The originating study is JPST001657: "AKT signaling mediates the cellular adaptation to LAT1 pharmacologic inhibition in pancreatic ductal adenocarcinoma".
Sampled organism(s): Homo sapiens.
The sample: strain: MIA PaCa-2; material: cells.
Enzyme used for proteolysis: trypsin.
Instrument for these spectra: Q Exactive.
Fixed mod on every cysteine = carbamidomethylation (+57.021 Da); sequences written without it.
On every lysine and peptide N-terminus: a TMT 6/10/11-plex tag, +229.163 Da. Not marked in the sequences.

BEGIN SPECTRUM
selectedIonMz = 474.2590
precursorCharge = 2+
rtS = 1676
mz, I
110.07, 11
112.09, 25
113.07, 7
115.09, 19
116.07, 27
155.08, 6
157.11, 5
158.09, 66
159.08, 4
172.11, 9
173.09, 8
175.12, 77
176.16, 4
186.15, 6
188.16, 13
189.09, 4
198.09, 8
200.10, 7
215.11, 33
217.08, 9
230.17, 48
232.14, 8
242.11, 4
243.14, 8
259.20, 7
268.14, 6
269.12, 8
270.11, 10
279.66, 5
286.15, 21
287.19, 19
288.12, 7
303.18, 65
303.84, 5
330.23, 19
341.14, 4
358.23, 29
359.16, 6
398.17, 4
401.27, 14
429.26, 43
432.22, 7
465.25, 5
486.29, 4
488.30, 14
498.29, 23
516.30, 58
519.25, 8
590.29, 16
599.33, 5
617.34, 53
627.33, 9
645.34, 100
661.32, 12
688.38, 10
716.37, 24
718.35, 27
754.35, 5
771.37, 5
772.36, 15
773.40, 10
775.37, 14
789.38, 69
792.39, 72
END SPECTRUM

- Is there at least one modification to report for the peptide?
  Modifications to report: none.

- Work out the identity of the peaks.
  {"175.12": "y1 +R", "232.14": "y2 +G", "303.18": "y3 +A", "432.22": "y4 +E", "519.25": "y5 +S", "590.29": "y6 +A", "661.32": "y7 +A", "287.19": "b1 +G", "358.23": "b2 +A", "429.26": "b3 +A", "516.30": "b4 +S", "645.34": "b5 +E", "716.37": "b6 +A", "773.40": "b7 +G", "157.11": "y1-H2O", "158.09": "y1-NH3", "215.11": "y2-NH3", "286.15": "y3-NH3", "498.29": "b4-H2O", "627.33": "b5-H2O", "259.20": "a1", "330.23": "a2", "401.27": "a3", "488.30": "a4", "617.34": "a5", "688.38": "a6", "465.25": "p-H2O++", "159.08": "int AS", "189.09": "int SE-CO", "217.08": "int SE", "270.11": "int ASE-H2O", "288.12": "int ASE", "359.16": "int AASE", "112.09": "imm. R-NH3", "230.17": "cleaved tag"}

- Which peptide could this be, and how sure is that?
    GAASEAGR (99%)

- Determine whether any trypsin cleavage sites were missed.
  It has none.

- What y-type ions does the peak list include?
  y1, y2, y3, y4, y5, y6 and y7.

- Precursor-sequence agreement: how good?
  Calculated m/z: 474.2590; error: -0.1 ppm.